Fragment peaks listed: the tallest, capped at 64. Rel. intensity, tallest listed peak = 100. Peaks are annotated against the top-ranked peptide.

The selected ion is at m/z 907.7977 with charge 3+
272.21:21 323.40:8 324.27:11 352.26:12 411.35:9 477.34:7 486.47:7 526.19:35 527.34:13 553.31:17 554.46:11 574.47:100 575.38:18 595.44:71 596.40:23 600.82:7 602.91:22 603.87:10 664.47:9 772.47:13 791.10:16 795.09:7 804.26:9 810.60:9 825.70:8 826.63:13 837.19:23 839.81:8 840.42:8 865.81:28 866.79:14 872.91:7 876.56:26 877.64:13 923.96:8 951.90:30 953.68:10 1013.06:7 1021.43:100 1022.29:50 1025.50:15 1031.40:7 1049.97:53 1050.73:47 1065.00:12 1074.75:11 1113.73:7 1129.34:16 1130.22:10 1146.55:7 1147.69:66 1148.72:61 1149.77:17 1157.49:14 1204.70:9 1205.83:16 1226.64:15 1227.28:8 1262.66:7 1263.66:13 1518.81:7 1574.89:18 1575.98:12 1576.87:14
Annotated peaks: 272.21: y2, 324.27: a2, 352.26: b2, 477.34: y8++, 526.19: y14+++ or y9++, 553.31: b4, 595.44: y5, 596.40: y5 13C, 664.47: b5-NH3, 791.10: y22+++, 837.19: y15++, 872.91: y16++, 953.68: y8, 1021.43: y19++, 1146.55: b10, 1147.69: y10, 1262.66: y11, 1574.89: b14
Sequence: (cam)-FFNSKPVTAPAELDPPKTEPPEPR (65%); or FFNSK(cam)PVTAPAELDPPKTEPPEPR (5%)

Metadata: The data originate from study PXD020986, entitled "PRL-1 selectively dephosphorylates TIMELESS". Material from Drosophila melanogaster was analysed. Recorded for this sample: strain: S2; material: cells, immunoprecipitated gel band. Digestion of the proteins employed trypsin. How were the spectra acquired? On LTQ Orbitrap Elite, using CID. Fragment masses are of low resolution, good to about 0.5 m/z.